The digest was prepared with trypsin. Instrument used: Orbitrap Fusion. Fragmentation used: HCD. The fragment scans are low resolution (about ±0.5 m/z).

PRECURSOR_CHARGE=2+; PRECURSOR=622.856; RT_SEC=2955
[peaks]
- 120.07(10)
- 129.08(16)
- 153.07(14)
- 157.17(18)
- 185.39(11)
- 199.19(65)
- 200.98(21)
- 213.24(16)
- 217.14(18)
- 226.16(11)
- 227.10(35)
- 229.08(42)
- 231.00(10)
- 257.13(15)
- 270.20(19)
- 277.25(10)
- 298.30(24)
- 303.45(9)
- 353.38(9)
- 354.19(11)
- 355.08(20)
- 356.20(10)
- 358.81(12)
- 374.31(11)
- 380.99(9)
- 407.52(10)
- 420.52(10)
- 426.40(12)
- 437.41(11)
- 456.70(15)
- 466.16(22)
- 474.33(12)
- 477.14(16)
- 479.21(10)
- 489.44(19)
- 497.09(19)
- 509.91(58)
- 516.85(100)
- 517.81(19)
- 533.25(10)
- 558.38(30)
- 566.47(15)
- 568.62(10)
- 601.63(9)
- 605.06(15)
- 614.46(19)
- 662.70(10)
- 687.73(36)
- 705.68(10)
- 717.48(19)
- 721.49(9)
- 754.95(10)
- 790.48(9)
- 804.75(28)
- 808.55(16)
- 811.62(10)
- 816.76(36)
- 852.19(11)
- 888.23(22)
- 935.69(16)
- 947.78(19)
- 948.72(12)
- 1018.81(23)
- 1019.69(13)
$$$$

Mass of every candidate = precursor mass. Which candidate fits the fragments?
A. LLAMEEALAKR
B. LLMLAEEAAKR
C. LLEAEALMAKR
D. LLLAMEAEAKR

Answer: A (LLAMEEALAKR). Count the b and y ions that match: 12 for A, 6 for B, 7 for C and 6 for D.

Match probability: 99%
Matched peaks: 199.19 [a2] | 298.30 [b3] | 303.45 [y2] | 374.31 [y3] | 509.91 [y9^2+] | 558.38 [y5 or b5] | 687.73 [y6] | 816.76 [y7] | 947.78 [y8] | 948.72 [y8 iso1] | 1018.81 [y9] | 1019.69 [y9 iso1]